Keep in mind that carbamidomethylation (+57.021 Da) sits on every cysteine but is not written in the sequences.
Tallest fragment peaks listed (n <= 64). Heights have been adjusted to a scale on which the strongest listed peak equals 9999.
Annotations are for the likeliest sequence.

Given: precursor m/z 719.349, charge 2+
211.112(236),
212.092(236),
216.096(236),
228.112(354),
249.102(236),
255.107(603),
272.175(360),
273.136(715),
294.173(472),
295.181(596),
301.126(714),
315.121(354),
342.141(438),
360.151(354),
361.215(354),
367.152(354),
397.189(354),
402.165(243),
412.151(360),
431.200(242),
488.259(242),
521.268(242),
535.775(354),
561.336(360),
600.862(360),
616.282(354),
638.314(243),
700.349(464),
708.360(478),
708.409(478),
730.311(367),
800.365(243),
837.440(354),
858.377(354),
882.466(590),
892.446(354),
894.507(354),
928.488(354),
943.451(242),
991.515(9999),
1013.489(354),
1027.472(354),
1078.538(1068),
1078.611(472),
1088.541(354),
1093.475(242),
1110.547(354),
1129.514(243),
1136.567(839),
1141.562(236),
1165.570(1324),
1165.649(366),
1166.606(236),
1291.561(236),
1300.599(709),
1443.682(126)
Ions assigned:
  361.22 y3
  561.34 y5
  708.41 y6
  837.44 y7
  991.52 y9
  1078.54 y10
  1165.57 y11
  360.15 b4
  730.31 b8
  638.31 y12-H2O++
  255.11 b3-H2O
  342.14 b4-H2O
  216.10 int SQ
Sequence: GSQSSPGEFSISVR (99%)
Explained intensity: 50% | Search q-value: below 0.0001 | Neutral mass: 1436.683 Da | Order not shown by the fragments: G1-Q3, P6-G7, S10-I11, S12-R14

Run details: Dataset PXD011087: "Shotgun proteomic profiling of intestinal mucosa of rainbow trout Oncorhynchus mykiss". Organism(s): Oncorhynchus mykiss. Rainbow trout were bath-exposed to Yersinia ruckeri biotype 1 (CSF007-82) or biotype 2 (A7959-11), or mock-exposed to sterile broth, and the posterior intestinal mucosa was sampled to profile proteome changes. Pools of three fish form three biological replicates per group; these runs are the information-dependent acquisition runs at 3 days post exposure. The protein sample was treated with trypsin for digestion. Acquisition was done on TripleTOF 5600.